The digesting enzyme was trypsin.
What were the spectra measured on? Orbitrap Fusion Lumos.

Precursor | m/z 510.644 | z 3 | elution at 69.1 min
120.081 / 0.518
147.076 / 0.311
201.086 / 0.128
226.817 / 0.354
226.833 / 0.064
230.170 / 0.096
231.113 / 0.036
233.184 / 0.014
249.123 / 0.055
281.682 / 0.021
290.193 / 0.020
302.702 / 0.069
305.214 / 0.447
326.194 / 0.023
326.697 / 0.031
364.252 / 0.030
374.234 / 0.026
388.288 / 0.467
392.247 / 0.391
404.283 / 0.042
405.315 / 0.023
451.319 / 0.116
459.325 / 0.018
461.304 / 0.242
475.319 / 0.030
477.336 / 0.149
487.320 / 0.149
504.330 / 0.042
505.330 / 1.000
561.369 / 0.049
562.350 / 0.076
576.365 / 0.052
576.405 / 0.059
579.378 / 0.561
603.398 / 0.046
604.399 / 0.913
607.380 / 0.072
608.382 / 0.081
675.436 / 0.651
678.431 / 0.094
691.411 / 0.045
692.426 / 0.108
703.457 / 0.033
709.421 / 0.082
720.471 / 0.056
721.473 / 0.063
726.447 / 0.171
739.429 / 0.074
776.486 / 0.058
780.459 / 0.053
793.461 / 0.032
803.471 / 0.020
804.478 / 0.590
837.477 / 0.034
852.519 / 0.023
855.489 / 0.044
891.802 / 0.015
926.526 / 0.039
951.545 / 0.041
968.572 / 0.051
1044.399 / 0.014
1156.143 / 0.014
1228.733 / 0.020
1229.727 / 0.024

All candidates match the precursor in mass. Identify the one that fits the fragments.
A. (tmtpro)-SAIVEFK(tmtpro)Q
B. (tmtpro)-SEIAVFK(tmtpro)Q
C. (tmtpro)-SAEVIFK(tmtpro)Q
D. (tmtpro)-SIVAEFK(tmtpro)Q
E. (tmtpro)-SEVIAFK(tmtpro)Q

D: (tmtpro)-SIVAEFK(tmtpro)Q. Match counts for b and y ions: 11 for A, 9 for B, 8 for C, 13 for D and 9 for E.

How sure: 99%
Ions assigned: 120.081 = imm. F; 147.076 = y1+; 201.086 = AE internal; 281.682 = y2-NH3++; 290.193 = y2++; 305.214 = cleaved tag; 364.252 = a1+; 392.247 = b1+; 477.336 = a2+; 487.320 = b2-H2O+; 505.330 = b2+; 561.369 = y2-H2O+; 562.350 = y2-NH3+; 576.405 = a3+; 579.378 = y2+; 604.399 = b3+; 675.436 = b4+; 692.426 = b7++; 709.421 = y3-NH3+; 726.447 = y3+; 776.486 = a5+; 780.459 = AEFK(tmtpro) internal; 804.478 = b5+; 837.477 = y4-H2O+; 855.489 = y4+; 926.526 = y5+; 951.545 = b6+